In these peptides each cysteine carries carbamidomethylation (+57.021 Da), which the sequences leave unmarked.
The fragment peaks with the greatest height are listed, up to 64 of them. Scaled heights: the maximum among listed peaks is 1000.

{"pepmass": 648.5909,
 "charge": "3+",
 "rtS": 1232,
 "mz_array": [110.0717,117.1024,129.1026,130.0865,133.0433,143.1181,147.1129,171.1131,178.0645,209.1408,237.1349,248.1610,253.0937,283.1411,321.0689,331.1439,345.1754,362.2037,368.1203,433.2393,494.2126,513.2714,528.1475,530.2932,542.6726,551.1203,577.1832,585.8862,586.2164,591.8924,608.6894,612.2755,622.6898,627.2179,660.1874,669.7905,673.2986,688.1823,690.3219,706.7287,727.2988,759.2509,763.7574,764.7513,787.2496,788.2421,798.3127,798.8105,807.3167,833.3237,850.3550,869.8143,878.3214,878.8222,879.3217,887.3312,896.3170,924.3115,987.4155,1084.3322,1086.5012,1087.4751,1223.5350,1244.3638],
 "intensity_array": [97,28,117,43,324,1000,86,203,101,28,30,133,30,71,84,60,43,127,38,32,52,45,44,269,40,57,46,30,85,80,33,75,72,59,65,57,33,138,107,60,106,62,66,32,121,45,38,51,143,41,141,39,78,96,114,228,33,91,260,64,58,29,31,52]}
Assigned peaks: 147.1129 -> y1 | 248.1610 -> y2 | 362.2037 -> y3 | 433.2393 -> y4 | 530.2932 -> y5 | 690.3219 -> y6 | 850.3550 -> y7 | 987.4155 -> y8 | 494.2126 -> y8^2 | 1223.5350 -> y10 | 612.2755 -> y10^2 | 669.7905 -> y11^2 | 727.2988 -> y12^2 | 807.3167 -> y13^2 | 887.3312 -> y14^2 | 591.8924 -> y14^3 | 171.1131 -> b2 | 331.1439 -> b3 | 129.1026 -> y1-18 | 130.0865 -> y1-17 | 345.1754 -> y3-17 | 513.2714 -> y5-17 | 673.2986 -> y6-17 | 833.3237 -> y7-17 | 798.3127 -> y13-18^2 | 798.8105 -> y13-17^2 | 878.3214 -> y14-18^2 | 878.8222 -> y14-17^2 | 143.1181 -> a2 | 209.1408 -> int(HV-28) | 237.1349 -> int(HV) | 253.0937 -> int(DH) | 283.1411 -> int(PAN) | 321.0689 -> int(CC) | 368.1203 -> int(DDH) | 528.1475 -> int(CDDH) | 551.1203 -> int(CCDD) | 110.0717 -> immonium H | 133.0433 -> immonium C(cam) | 879.3217 -> y14-17^2 M+1
Candidate: AVCCDDHVHCCPANTK
How sure: medium
Other contenders: none found

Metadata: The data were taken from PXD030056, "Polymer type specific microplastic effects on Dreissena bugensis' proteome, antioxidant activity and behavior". The material is from Dreissena rostriformis bugensis. Sample conditions: material: digestive gland. Digested with trypsin. For these measurements the instrument was Q Exactive HF-X.